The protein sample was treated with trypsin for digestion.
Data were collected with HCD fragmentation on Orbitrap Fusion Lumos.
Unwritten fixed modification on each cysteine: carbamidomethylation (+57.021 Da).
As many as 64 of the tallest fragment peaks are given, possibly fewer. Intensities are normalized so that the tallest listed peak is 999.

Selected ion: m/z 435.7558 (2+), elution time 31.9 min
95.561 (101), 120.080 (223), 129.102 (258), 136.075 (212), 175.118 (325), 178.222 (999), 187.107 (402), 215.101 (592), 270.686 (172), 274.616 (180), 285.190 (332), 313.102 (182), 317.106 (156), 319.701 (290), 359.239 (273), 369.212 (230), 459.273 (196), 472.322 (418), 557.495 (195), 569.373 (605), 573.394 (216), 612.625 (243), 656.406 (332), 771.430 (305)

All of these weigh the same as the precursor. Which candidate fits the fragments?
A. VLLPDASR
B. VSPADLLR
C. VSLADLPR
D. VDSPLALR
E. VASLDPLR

D

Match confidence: 99%
What each peak is: y1 at 175.118; a2 at 187.107; b2 at 215.101; y5++ at 285.190; y6-H2O++ at 319.701; y3 at 359.239; SPLA internal at 369.212; y4 at 472.322; y5 at 569.373; y6 at 656.406; y7 at 771.430